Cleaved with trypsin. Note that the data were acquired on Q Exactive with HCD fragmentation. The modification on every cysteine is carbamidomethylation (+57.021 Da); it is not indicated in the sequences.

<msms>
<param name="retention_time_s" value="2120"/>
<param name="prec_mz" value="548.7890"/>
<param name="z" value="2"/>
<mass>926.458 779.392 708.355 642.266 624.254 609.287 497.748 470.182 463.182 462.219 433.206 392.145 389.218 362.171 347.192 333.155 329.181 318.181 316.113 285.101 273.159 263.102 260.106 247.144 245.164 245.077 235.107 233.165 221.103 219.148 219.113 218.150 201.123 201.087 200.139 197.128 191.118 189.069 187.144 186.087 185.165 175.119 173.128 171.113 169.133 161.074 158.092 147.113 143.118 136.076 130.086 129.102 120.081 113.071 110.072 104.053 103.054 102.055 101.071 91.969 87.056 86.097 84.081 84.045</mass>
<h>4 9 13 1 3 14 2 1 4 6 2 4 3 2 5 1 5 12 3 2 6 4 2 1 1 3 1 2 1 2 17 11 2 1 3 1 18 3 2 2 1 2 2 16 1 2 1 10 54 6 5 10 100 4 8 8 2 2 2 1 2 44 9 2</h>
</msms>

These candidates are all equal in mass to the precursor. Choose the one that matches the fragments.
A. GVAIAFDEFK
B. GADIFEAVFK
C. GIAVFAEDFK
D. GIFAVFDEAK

D, sequence GIFAVFDEAK. The counts of b and y ions that match are 1 for A, 1 for B, 4 for C and 11 for D.

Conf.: 0.99
Annotated peaks: immonium E-H2O (84.045), immonium K-NH3 (84.081), immonium L/I (86.097), immonium E (102.055), immonium F (120.081), y1-H2O (129.102), y1-NH3 (130.086), a2 (143.118), y1 (147.113), b2 (171.113), internal FA-CO (191.118), y2-H2O (200.139), internal EA (201.087), y2-NH3 (201.123), y2 (218.150), internal FA (219.113), internal VF-CO (219.148), internal FD-CO (235.107), internal DE (245.077), internal VF (247.144), internal FD (263.102), internal DEA (316.113), b3 (318.181), y3-H2O (329.181), y3 (347.192), internal VFD (362.171), b4 (389.218), internal FDE (392.145), internal AVFD (433.206), y4 (462.219), internal FDEA (463.182), y5 (609.287), y6 (708.355), y7 (779.392), y8 (926.458)